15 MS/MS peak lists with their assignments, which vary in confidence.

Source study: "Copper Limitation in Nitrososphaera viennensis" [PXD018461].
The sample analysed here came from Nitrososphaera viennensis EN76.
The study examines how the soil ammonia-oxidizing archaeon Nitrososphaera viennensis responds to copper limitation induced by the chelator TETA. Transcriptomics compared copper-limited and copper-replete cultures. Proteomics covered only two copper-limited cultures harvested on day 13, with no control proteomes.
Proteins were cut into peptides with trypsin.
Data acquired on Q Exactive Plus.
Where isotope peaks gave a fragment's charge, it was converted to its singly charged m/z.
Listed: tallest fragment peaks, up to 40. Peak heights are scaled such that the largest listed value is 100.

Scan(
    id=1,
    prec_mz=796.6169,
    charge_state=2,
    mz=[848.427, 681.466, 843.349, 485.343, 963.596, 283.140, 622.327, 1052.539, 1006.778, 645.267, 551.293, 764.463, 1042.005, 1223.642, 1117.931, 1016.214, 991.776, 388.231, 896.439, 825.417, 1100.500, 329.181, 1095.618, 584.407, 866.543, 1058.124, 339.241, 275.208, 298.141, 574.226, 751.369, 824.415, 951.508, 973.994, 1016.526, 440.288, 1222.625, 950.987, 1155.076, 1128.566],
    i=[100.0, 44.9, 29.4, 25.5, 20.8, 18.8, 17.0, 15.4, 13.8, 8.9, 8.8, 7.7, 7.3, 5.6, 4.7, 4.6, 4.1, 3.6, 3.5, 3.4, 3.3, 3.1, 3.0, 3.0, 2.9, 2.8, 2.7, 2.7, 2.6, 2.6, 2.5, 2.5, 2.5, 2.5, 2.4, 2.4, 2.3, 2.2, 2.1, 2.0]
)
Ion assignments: -
What it could be: none found
Precursor neutral mass: 1591.219 Da

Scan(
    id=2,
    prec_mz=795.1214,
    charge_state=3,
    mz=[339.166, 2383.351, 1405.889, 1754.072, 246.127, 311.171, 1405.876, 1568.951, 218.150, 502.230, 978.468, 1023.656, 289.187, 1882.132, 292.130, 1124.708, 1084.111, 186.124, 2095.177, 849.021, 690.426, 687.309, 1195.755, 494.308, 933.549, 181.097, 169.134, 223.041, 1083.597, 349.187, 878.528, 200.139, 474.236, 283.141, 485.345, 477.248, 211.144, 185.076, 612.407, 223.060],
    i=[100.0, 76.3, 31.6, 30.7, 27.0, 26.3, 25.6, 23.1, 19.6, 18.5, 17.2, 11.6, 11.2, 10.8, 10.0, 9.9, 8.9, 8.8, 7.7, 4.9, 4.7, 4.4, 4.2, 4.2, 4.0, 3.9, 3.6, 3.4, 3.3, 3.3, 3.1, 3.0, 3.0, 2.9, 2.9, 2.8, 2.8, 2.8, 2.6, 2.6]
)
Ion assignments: y2 (218.150), b18^2 (1083.597), y2-H2O (200.139), y18-H2O (2095.177), precursor (2383.351)
What it could be:
1. NRLILHEFLKIAQEFEAIAK	30%
Precursor neutral mass: 2382.342 Da

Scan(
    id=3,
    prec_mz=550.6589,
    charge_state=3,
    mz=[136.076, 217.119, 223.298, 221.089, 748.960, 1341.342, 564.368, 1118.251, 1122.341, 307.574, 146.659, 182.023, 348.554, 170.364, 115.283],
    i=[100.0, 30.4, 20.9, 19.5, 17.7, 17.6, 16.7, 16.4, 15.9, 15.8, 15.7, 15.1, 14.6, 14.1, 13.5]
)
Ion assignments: -
What it could be: unassigned
Precursor neutral mass: 1648.955 Da

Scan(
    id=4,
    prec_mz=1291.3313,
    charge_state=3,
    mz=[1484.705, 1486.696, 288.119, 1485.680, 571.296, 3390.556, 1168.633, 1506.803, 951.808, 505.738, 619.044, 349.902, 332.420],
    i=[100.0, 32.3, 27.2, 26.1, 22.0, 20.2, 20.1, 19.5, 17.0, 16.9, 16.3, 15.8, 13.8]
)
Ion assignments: y6 (571.296), y15 (1484.705), int ASE (288.119)
What it could be:
1. DFIKNMITGASEADAAILVISVKPGETEASIEPGGQGR	60%
Precursor neutral mass: 3870.972 Da

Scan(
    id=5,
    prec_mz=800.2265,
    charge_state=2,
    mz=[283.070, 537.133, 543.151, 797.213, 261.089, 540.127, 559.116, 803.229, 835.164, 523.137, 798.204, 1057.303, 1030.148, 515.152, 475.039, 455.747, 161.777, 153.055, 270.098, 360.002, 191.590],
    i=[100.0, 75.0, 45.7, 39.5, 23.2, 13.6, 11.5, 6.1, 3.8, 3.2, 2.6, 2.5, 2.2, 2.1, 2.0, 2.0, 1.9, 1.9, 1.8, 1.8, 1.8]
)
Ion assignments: -
What it could be: unidentified
Precursor neutral mass: 1598.438 Da

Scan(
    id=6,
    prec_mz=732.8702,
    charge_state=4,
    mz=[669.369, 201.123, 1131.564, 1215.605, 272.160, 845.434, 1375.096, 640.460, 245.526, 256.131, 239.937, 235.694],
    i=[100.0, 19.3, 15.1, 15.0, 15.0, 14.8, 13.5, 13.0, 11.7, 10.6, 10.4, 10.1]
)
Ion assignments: y19^2 (1131.564), y21^2 (1215.605), b3 (272.160), y2-NH3 (201.123), int PAS (256.131)
What it could be:
1. ALSINPASMFELAQEMQKLEHQVDAK	60%
Precursor neutral mass: 2927.452 Da

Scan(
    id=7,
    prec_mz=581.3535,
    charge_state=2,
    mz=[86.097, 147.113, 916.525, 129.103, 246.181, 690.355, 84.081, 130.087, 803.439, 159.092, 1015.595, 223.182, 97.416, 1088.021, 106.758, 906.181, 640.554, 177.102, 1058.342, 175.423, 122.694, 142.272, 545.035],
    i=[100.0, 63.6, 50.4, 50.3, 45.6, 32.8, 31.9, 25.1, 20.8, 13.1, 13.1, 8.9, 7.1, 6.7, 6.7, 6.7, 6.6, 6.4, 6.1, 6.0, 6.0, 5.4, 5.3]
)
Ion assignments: y1 (147.113), y2 (246.181), b6 (690.355), b7 (803.439), b8 (916.525), b9 (1015.595), y1-H2O (129.103), y1-NH3 (130.087), imm K-NH3 (84.081), imm L/I (86.097)
What it could be:
1. VRGVYDILVK	90%
Chemical formula: C54H92N14O14; Monoisotopic mass: 1160.6917 Da; Precursor mass error: +0.6 ppm; Share of listed intensity explained: 83%; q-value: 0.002; Species: Nitrososphaera viennensis; Precursor neutral mass: 1160.692 Da

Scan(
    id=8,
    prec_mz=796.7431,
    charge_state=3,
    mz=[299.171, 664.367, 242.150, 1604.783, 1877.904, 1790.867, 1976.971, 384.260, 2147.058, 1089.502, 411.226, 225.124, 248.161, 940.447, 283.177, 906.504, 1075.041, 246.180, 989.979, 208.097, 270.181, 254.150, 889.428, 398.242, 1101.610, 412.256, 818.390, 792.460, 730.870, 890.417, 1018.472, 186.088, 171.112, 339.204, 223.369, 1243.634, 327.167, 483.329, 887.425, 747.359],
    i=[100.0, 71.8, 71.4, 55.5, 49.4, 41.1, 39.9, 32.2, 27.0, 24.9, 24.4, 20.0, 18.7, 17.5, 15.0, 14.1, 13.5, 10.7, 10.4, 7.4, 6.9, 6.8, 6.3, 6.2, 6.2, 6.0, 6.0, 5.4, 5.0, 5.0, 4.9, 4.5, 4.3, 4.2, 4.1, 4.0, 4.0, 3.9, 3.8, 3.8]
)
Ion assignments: -
What it could be: unassigned
Precursor neutral mass: 2387.207 Da

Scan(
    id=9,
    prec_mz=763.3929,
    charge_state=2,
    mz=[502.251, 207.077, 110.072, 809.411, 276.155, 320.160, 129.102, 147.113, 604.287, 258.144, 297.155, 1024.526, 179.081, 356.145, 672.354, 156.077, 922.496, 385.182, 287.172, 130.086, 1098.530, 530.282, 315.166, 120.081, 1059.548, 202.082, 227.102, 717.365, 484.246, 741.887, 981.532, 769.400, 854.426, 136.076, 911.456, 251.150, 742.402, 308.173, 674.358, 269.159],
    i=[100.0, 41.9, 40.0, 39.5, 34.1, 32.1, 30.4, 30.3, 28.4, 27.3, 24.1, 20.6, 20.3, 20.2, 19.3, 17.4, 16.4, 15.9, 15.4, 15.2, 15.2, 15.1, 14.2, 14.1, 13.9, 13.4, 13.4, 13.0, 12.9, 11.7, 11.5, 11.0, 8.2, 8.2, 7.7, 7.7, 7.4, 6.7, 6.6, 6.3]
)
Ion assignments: -
What it could be: no reliable match
Precursor neutral mass: 1524.771 Da

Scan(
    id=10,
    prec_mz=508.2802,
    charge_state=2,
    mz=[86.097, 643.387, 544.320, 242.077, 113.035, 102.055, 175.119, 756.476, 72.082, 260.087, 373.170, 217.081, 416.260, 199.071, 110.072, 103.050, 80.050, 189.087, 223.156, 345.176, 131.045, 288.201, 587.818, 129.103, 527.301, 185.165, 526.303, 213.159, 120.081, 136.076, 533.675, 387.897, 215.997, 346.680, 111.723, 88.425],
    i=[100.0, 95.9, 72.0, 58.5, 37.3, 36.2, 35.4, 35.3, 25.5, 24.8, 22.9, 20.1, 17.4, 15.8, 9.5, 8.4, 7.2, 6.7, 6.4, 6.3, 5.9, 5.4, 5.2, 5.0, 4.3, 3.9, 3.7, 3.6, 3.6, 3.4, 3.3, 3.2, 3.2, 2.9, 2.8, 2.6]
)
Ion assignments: -
What it could be: unknown
Precursor neutral mass: 1014.546 Da

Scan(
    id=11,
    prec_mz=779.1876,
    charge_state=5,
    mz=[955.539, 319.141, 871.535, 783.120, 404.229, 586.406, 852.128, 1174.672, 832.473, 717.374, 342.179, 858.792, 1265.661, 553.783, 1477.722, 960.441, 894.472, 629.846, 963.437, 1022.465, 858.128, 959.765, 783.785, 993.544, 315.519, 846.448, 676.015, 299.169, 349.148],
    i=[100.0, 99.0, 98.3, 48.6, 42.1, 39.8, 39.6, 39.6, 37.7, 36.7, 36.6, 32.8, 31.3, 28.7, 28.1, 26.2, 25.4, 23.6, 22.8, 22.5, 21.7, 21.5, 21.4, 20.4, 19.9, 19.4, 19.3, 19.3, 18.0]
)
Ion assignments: y5 (586.406), y8 (871.535), y11 (1265.661)
What it could be:
1. WSTETATDAVNYAALVHIFHADNVAC(+57.02)YGDIVALRK	60%
Precursor neutral mass: 3890.902 Da

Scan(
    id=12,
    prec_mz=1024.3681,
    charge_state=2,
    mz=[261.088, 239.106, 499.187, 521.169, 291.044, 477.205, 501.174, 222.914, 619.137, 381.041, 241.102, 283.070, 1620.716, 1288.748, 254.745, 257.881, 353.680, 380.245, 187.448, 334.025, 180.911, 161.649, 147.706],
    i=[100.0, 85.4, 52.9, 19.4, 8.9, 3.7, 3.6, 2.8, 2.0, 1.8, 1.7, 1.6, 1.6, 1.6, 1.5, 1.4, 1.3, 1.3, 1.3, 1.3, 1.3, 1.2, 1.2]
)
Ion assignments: -
What it could be: no reliable match
Precursor neutral mass: 2046.722 Da

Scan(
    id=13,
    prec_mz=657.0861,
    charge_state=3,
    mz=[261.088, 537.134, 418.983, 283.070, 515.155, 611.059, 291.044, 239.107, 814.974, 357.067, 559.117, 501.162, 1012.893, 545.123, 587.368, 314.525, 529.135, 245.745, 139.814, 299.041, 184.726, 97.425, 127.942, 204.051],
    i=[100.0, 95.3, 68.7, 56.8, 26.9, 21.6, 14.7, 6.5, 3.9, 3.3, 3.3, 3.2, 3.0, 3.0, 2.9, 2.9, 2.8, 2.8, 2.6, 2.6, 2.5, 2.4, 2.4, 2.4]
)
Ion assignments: -
What it could be: unassigned
Precursor neutral mass: 1968.236 Da

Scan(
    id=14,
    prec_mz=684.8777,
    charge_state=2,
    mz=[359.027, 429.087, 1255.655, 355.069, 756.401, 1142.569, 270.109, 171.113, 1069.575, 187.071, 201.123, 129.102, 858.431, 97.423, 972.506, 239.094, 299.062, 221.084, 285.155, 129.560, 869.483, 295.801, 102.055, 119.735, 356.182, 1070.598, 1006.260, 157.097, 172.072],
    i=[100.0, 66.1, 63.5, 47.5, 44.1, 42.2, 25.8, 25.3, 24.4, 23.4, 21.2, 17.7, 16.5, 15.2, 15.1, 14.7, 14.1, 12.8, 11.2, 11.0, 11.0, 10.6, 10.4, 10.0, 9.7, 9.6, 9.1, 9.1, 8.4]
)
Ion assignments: -
What it could be: unassigned
Precursor neutral mass: 1367.741 Da

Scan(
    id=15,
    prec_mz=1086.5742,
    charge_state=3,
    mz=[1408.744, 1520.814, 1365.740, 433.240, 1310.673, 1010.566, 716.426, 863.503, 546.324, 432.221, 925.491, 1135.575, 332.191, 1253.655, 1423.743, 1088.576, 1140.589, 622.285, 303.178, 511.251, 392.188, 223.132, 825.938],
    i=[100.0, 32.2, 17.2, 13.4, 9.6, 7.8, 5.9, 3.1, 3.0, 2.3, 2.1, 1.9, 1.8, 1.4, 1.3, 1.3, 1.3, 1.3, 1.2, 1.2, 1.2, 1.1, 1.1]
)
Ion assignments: y2 (303.178), y3 (432.221), y24^2 (1365.740), y8-NH3 (925.491)
What it could be:
1. ANADRYLALLQRLDQGIM(+15.99)ASVQTIPAEQR	60%
Precursor neutral mass: 3256.701 Da